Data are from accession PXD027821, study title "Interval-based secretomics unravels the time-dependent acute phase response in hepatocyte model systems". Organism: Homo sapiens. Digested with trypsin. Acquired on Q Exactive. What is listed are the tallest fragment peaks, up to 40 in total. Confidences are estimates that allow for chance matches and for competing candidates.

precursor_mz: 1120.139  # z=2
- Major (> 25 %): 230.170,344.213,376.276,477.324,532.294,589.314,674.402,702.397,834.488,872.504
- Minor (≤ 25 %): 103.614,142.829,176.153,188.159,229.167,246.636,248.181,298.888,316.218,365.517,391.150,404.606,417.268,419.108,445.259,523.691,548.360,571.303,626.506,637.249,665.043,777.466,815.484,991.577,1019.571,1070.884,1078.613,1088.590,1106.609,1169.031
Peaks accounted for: {"376.276": "y1 +K[+229.1629]", "477.324": "y2 +T", "548.360": "y3 +A", "777.466": "y5 +TQ", "834.488": "y6 +G", "344.213": "b1 +[+229.1629]-N", "445.259": "b2 +T", "532.294": "b3 +S", "589.314": "b4 +G", "702.397": "b5 +I", "815.484": "b6 +L", "872.504": "b7 +G", "1019.571": "b8 +F", "1106.609": "b9 +S", "571.303": "b4-H2O", "1088.590": "b9-H2O", "316.218": "a1", "417.268": "a2", "674.402": "a5", "991.577": "a8", "1078.613": "a9", "230.170": "whole tag"}
Ranking: {"[+229.1629]-NTSGILGFSVTVGTQATK[+229.1629]": "very high, 99%"}
Calculated monoisotopic mass: 2238.2625 Da | Matched intensity: 80% | Bond coverage: 14 of 17 | Protein: Nardilysin (NRDC, O43847) | Protein positions: 968-985 | Neutral mass: 2238.263 Da | Residues whose order the peaks leave open: V10-V12, T14-Q15